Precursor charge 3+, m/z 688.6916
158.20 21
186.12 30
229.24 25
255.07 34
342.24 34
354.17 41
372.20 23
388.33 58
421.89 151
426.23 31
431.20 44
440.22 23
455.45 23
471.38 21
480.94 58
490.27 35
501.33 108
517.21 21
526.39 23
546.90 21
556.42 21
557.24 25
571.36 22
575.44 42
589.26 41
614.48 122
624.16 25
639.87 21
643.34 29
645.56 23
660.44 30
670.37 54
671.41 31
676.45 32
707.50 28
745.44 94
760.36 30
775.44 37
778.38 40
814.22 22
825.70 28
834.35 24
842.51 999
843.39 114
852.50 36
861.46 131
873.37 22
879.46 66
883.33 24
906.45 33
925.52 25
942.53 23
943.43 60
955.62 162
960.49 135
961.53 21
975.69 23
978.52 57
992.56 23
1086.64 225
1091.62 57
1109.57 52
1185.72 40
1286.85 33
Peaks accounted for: y4+ (388.33); y5+ (501.33); y6+ (614.48); y7+ (745.44); y8+ (842.51); y8++ (421.89); y9+ (955.62); y10+ (1086.64); y11+ (1185.72); y12+ (1286.85); y19++ (975.69); b2+ (186.12); b4+ (372.20); b8+ (778.38); b9+ (879.46); b10+ (978.52); b11+ (1109.57); b13++ (660.44); b8-H2O+ (760.36); b9-H2O+ (861.46); b10-H2O+ (960.49); y8+ M+1 (843.39); b10-H2O+ M+1 (961.53)
ID: NASVYGDATVMLPMLIAAAR
Probability correct: 0.99
Chemical formula: C90H150N24O27S2
Explained intensity: 69%
Residues the ladder does not order: S3-V4, Y5-A8, A17-R20

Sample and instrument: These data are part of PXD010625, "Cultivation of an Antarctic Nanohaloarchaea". Sample details: run type: fraction series; organism: Candidatus Nanohaloarchaeum antarcticus with Halorubrum lacusprofundi (enrichment co-culture); material: cells (whole cell protein extract); extract: SDS-PAGE gel slice, in-gel trypsin digest; fraction: gel slice below 52 kDa. Digestion: trypsin. MS/MS acquired on Orbitrap Fusion Lumos. Fragment tolerance: 0.5 m/z.